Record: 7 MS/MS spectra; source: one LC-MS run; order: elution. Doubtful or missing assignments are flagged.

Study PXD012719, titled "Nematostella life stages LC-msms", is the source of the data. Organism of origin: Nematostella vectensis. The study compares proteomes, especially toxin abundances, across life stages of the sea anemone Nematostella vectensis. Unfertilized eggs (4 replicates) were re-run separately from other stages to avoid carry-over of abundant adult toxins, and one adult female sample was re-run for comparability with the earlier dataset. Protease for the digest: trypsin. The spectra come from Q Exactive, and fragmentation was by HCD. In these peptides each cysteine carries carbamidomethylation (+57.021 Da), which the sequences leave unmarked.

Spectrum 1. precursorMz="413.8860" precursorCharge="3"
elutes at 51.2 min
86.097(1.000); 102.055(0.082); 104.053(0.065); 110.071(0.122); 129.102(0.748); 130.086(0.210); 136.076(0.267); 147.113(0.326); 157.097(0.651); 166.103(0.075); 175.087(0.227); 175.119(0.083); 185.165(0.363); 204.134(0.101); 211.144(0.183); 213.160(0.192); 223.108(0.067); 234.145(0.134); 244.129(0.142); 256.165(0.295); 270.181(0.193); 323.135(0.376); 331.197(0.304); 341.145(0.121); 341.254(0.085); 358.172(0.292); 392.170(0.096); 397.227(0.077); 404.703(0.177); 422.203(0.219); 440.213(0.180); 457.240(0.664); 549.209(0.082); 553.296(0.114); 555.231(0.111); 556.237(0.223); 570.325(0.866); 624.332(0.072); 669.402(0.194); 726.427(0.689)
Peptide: ENVDHVTIPSK with an M+1 precursor (0.30)
Interpreted peaks:
86.097(1.000) <L/I immonium>; 102.055(0.082) <a1>; 104.053(0.065) <unassigned>; 110.071(0.122) <H immonium>; 129.102(0.748) <y1-H2O>; 130.086(0.210) <y1-NH3>; 136.076(0.267) <unassigned>; 147.113(0.326) <y1>; 157.097(0.651) <y3-H2O(2+)>; 166.103(0.075) <y3(2+)>; 175.087(0.227) <unassigned>; 175.119(0.083) <unassigned>; 185.165(0.363) <unassigned>; 204.134(0.101) <unassigned>; 211.144(0.183) <unassigned>; 213.160(0.192) <unassigned>; 223.108(0.067) <unassigned>; 234.145(0.134) <y2>; 244.129(0.142) <unassigned>; 256.165(0.295) <unassigned>; 270.181(0.193) <unassigned>; 323.135(0.376) <unassigned>; 331.197(0.304) <y3>; 341.145(0.121) <unassigned>; 341.254(0.085) <unassigned>; 358.172(0.292) <unassigned>; 392.170(0.096) <unassigned>; 397.227(0.077) <unassigned>; 404.703(0.177) <unassigned>; 422.203(0.219) <unassigned>; 440.213(0.180) <unassigned>; 457.240(0.664) <unassigned>; 549.209(0.082) <unassigned>; 553.296(0.114) <unassigned>; 555.231(0.111) <unassigned>; 556.237(0.223) <unassigned>; 570.325(0.866) <unassigned>; 624.332(0.072) <unassigned>; 669.402(0.194) <unassigned>; 726.427(0.689) <unassigned>

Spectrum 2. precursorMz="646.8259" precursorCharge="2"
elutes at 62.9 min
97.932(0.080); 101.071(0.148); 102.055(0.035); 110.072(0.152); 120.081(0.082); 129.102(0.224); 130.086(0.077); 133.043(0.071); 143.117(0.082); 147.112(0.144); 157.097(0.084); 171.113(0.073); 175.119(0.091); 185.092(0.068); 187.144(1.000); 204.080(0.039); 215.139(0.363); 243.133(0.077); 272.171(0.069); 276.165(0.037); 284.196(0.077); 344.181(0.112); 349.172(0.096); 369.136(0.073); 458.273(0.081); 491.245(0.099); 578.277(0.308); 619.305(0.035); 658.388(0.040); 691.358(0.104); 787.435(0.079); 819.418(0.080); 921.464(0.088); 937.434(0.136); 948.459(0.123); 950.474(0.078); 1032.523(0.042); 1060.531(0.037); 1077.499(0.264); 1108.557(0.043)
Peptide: TLEEQISAASDK with an M+1 precursor (0.99)
PTMs: none
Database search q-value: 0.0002
Interpreted peaks:
97.932(0.080) <unassigned>; 101.071(0.148) <Q immonium>; 102.055(0.035) <E immonium>; 110.072(0.152) <unassigned>; 120.081(0.082) <unassigned>; 129.102(0.224) <y1-H2O>; 130.086(0.077) <y1-NH3>; 133.043(0.071) <unassigned>; 143.117(0.082) <unassigned>; 147.112(0.144) <y1>; 157.097(0.084) <unassigned>; 171.113(0.073) <unassigned>; 175.119(0.091) <unassigned>; 185.092(0.068) <unassigned>; 187.144(1.000) <a2>; 204.080(0.039) <unassigned>; 215.139(0.363) <b2>; 243.133(0.077) <LE internal>; 272.171(0.069) <unassigned>; 276.165(0.037) <unassigned>; 284.196(0.077) <unassigned>; 344.181(0.112) <b3>; 349.172(0.096) <y3>; 369.136(0.073) <unassigned>; 458.273(0.081) <unassigned>; 491.245(0.099) <y5>; 578.277(0.308) <y6>; 619.305(0.035) <unassigned>; 658.388(0.040) <unassigned>; 691.358(0.104) <y7>; 787.435(0.079) <unassigned>; 819.418(0.080) <y8>; 921.464(0.088) <unassigned>; 937.434(0.136) <unassigned>; 948.459(0.123) <y9>; 950.474(0.078) <unassigned>; 1032.523(0.042) <unassigned>; 1060.531(0.037) <unassigned>; 1077.499(0.264) <y10>; 1108.557(0.043) <unassigned>

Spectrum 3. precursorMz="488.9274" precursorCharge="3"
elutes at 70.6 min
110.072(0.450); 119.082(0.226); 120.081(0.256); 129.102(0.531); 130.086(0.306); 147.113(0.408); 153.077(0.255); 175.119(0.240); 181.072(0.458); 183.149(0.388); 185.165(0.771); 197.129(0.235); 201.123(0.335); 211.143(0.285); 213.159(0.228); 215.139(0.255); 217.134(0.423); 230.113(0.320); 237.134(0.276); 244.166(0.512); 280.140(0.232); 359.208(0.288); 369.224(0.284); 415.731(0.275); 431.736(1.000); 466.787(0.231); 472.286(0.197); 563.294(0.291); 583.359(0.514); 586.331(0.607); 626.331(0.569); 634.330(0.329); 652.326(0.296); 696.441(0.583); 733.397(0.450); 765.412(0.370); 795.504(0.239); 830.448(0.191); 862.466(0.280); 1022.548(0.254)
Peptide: HLGTPGAPFNISPR with an M+1 precursor (0.90)
PTMs: none
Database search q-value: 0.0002
Interpreted peaks:
110.072(0.450) <H immonium>; 119.082(0.226) <unassigned>; 120.081(0.256) <F immonium>; 129.102(0.531) <unassigned>; 130.086(0.306) <unassigned>; 147.113(0.408) <unassigned>; 153.077(0.255) <unassigned>; 175.119(0.240) <y1>; 181.072(0.458) <unassigned>; 183.149(0.388) <unassigned>; 185.165(0.771) <unassigned>; 197.129(0.235) <unassigned>; 201.123(0.335) <unassigned>; 211.143(0.285) <unassigned>; 213.159(0.228) <unassigned>; 215.139(0.255) <unassigned>; 217.134(0.423) <unassigned>; 230.113(0.320) <unassigned>; 237.134(0.276) <unassigned>; 244.166(0.512) <unassigned>; 280.140(0.232) <unassigned>; 359.208(0.288) <y3>; 369.224(0.284) <unassigned>; 415.731(0.275) <y7(2+)>; 431.736(1.000) <unassigned>; 466.787(0.231) <unassigned>; 472.286(0.197) <y4>; 563.294(0.291) <b6>; 583.359(0.514) <unassigned>; 586.331(0.607) <y5>; 626.331(0.569) <unassigned>; 634.330(0.329) <b7>; 652.326(0.296) <unassigned>; 696.441(0.583) <unassigned>; 733.397(0.450) <y6>; 765.412(0.370) <unassigned>; 795.504(0.239) <unassigned>; 830.448(0.191) <y7>; 862.466(0.280) <unassigned>; 1022.548(0.254) <unassigned>

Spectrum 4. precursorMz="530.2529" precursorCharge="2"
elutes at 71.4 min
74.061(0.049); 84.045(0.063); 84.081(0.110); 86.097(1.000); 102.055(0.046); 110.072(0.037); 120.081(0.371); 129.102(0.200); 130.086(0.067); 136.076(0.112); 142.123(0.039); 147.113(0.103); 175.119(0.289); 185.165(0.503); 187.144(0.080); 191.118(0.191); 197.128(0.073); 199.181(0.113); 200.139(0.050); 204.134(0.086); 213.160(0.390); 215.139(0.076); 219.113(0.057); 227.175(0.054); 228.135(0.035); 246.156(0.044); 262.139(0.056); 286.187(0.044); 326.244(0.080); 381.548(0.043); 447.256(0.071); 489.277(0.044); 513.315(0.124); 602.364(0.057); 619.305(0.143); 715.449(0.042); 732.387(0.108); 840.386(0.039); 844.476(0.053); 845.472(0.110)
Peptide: AFTGAYWDK with an M+1 precursor (0.50)
Interpreted peaks:
74.061(0.049) <T immonium>; 84.045(0.063) <unassigned>; 84.081(0.110) <K-NH3 immonium>; 86.097(1.000) <unassigned>; 102.055(0.046) <unassigned>; 110.072(0.037) <unassigned>; 120.081(0.371) <F immonium>; 129.102(0.200) <y1-H2O>; 130.086(0.067) <y1-NH3>; 136.076(0.112) <Y immonium>; 142.123(0.039) <unassigned>; 147.113(0.103) <y1>; 175.119(0.289) <unassigned>; 185.165(0.503) <unassigned>; 187.144(0.080) <unassigned>; 191.118(0.191) <a2>; 197.128(0.073) <unassigned>; 199.181(0.113) <unassigned>; 200.139(0.050) <unassigned>; 204.134(0.086) <unassigned>; 213.160(0.390) <unassigned>; 215.139(0.076) <unassigned>; 219.113(0.057) <b2>; 227.175(0.054) <unassigned>; 228.135(0.035) <unassigned>; 246.156(0.044) <unassigned>; 262.139(0.056) <y2>; 286.187(0.044) <unassigned>; 326.244(0.080) <unassigned>; 381.548(0.043) <unassigned>; 447.256(0.071) <unassigned>; 489.277(0.044) <unassigned>; 513.315(0.124) <unassigned>; 602.364(0.057) <unassigned>; 619.305(0.143) <unassigned>; 715.449(0.042) <unassigned>; 732.387(0.108) <unassigned>; 840.386(0.039) <y7>; 844.476(0.053) <unassigned>; 845.472(0.110) <unassigned>

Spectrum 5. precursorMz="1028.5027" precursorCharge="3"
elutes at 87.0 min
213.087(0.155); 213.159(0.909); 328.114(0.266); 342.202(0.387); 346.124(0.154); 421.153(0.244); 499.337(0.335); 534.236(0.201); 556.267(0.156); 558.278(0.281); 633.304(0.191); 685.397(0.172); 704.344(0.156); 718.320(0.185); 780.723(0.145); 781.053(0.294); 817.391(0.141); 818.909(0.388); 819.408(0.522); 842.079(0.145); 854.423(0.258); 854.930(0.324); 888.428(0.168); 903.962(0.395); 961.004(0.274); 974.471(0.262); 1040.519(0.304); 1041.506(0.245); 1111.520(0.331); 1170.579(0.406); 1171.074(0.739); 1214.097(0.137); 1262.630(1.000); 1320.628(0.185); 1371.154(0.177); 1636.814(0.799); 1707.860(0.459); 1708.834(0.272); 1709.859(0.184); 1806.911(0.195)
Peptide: VIETDPSPYCIVAPDTVIHCEGEPVKR with an M+2 precursor (0.99)
PTMs: only the fixed ones
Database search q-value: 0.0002
Interpreted peaks:
213.087(0.155) <DP internal>; 213.159(0.909) <b2>; 328.114(0.266) <ETD-H2O internal>; 342.202(0.387) <b3>; 346.124(0.154) <ETD internal>; 421.153(0.244) <PYC internal>; 499.337(0.335) <y4>; 534.236(0.201) <PYCI internal>; 556.267(0.156) <y9(2+)>; 558.278(0.281) <b5>; 633.304(0.191) <PYCIV internal>; 685.397(0.172) <y6>; 704.344(0.156) <y12-NH3(2+)>; 718.320(0.185) <PSPYCI internal>; 780.723(0.145) <unassigned>; 781.053(0.294) <unassigned>; 817.391(0.141) <unassigned>; 818.909(0.388) <y14(2+)>; 819.408(0.522) <y14(2+) iso1>; 842.079(0.145) <unassigned>; 854.423(0.258) <y15(2+)>; 854.930(0.324) <y15(2+) iso1>; 888.428(0.168) <unassigned>; 903.962(0.395) <y16(2+)>; 961.004(0.274) <unassigned>; 974.471(0.262) <y8>; 1040.519(0.304) <y18(2+)>; 1041.506(0.245) <unassigned>; 1111.520(0.331) <y9>; 1170.579(0.406) <y20(2+)>; 1171.074(0.739) <y20(2+) iso1>; 1214.097(0.137) <y21(2+)>; 1262.630(1.000) <y22(2+)>; 1320.628(0.185) <unassigned>; 1371.154(0.177) <unassigned>; 1636.814(0.799) <y14>; 1707.860(0.459) <y15>; 1708.834(0.272) <unassigned>; 1709.859(0.184) <unassigned>; 1806.911(0.195) <y16>

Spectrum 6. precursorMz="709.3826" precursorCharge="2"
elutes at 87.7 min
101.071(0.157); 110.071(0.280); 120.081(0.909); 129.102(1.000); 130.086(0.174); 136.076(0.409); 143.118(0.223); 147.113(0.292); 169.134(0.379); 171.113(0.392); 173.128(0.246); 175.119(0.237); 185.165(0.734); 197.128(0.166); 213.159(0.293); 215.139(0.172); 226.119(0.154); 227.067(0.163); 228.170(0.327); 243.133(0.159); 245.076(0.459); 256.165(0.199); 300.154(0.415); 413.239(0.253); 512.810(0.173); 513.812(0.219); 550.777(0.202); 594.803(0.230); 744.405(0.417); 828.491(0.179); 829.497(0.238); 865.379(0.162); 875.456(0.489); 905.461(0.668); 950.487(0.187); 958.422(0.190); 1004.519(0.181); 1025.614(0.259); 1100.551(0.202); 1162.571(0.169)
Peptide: AVELVGQFVNGAGR with an M+1 precursor (0.75)
Interpreted peaks:
101.071(0.157) <Q immonium>; 110.071(0.280) <unassigned>; 120.081(0.909) <F immonium>; 129.102(1.000) <unassigned>; 130.086(0.174) <unassigned>; 136.076(0.409) <unassigned>; 143.118(0.223) <a2>; 147.113(0.292) <unassigned>; 169.134(0.379) <unassigned>; 171.113(0.392) <b2>; 173.128(0.246) <unassigned>; 175.119(0.237) <y1>; 185.165(0.734) <unassigned>; 197.128(0.166) <unassigned>; 213.159(0.293) <unassigned>; 215.139(0.172) <unassigned>; 226.119(0.154) <unassigned>; 227.067(0.163) <unassigned>; 228.170(0.327) <unassigned>; 243.133(0.159) <unassigned>; 245.076(0.459) <unassigned>; 256.165(0.199) <unassigned>; 300.154(0.415) <b3>; 413.239(0.253) <b4>; 512.810(0.173) <unassigned>; 513.812(0.219) <unassigned>; 550.777(0.202) <unassigned>; 594.803(0.230) <unassigned>; 744.405(0.417) <unassigned>; 828.491(0.179) <unassigned>; 829.497(0.238) <unassigned>; 865.379(0.162) <unassigned>; 875.456(0.489) <unassigned>; 905.461(0.668) <y9>; 950.487(0.187) <unassigned>; 958.422(0.190) <unassigned>; 1004.519(0.181) <y10>; 1025.614(0.259) <unassigned>; 1100.551(0.202) <unassigned>; 1162.571(0.169) <unassigned>

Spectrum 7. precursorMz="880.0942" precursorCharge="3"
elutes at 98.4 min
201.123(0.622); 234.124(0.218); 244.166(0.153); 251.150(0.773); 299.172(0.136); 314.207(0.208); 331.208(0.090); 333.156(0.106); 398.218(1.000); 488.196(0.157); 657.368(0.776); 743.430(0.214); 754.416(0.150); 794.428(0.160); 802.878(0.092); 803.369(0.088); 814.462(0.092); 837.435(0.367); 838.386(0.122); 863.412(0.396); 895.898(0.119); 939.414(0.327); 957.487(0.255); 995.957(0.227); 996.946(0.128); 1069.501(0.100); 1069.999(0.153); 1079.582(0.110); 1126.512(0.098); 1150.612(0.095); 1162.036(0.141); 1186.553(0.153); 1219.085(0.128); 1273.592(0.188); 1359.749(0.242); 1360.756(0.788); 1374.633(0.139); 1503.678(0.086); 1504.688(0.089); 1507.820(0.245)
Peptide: TVIANFLSDATETSGGDYHPTQGVR with an M+2 precursor (0.99)
PTMs: none
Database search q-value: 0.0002
Interpreted peaks:
201.123(0.622) <b2>; 234.124(0.218) <unassigned>; 244.166(0.153) <unassigned>; 251.150(0.773) <unassigned>; 299.172(0.136) <IAN internal>; 314.207(0.208) <b3>; 331.208(0.090) <y3>; 333.156(0.106) <ANF internal>; 398.218(1.000) <unassigned>; 488.196(0.157) <unassigned>; 657.368(0.776) <y6>; 743.430(0.214) <unassigned>; 754.416(0.150) <unassigned>; 794.428(0.160) <y7>; 802.878(0.092) <unassigned>; 803.369(0.088) <unassigned>; 814.462(0.092) <unassigned>; 837.435(0.367) <unassigned>; 838.386(0.122) <y16(2+)>; 863.412(0.396) <unassigned>; 895.898(0.119) <y17(2+)>; 939.414(0.327) <y18(2+)>; 957.487(0.255) <y8>; 995.957(0.227) <y19(2+)>; 996.946(0.128) <unassigned>; 1069.501(0.100) <y20(2+)>; 1069.999(0.153) <y20(2+) iso1>; 1079.582(0.110) <unassigned>; 1126.512(0.098) <y21(2+)>; 1150.612(0.095) <unassigned>; 1162.036(0.141) <y22(2+)>; 1186.553(0.153) <y11>; 1219.085(0.128) <unassigned>; 1273.592(0.188) <y12>; 1359.749(0.242) <unassigned>; 1360.756(0.788) <unassigned>; 1374.633(0.139) <y13>; 1503.678(0.086) <y14>; 1504.688(0.089) <y14 iso1>; 1507.820(0.245) <unassigned>